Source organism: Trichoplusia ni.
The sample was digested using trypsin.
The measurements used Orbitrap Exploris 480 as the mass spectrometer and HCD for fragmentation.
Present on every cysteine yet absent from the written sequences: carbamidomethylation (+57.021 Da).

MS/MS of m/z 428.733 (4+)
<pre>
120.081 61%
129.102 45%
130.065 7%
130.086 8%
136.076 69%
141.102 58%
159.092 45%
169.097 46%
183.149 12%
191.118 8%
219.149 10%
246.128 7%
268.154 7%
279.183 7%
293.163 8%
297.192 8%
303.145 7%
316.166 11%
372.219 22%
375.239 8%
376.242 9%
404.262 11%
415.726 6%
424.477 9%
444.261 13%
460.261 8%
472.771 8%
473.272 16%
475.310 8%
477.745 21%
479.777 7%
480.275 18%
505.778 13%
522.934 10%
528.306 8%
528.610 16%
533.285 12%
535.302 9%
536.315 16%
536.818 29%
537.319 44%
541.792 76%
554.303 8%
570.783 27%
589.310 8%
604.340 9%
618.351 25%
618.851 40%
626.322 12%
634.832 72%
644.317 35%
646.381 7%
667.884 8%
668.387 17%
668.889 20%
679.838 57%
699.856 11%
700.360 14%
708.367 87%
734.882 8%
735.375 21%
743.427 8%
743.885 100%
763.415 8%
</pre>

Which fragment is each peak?
* 404.262 = y(3) +TRK
* 535.302 = y(4) +M
* 268.154 = y(4)++
* 763.415 = y(6) +VE
* 460.261 = y(7)++ +R
* 541.792 = y(8)++ +Y
* 634.832 = y(9)++ +W
* 708.367 = y(10)++ +F
* 743.885 = y(11)++ +A
* 528.610 = y(12)+++ +P
* 297.192 = b(3) +KPA
* 444.261 = b(4) +F
* 589.310 = b(9)++
* 129.102 = y(1)-H2O
* 130.086 = y(1)-NH3
* 626.322 = y(9)-NH3++
* 699.856 = y(10)-NH3++
* 734.882 = y(11)-H2O++
* 735.375 = y(11)-NH3++
* 279.183 = b(3)-H2O
* 424.477 = p-NH3++++
* 141.102 = internal-PA-CO
* 169.097 = internal-PA
* 316.166 = internal-PAF
* 120.081 = F immonium
* 136.076 = Y immonium
* 159.092 = W immonium
* 700.360 = y(10)-NH3++ iso1

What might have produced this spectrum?
* KPAFWYRVEMTRK - 0.99

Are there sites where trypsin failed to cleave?
After R7 and R12; 2 in total.

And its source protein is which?
Protein zwilch (LOC113496621, A0A7E5VTM9), residues 631 to 643.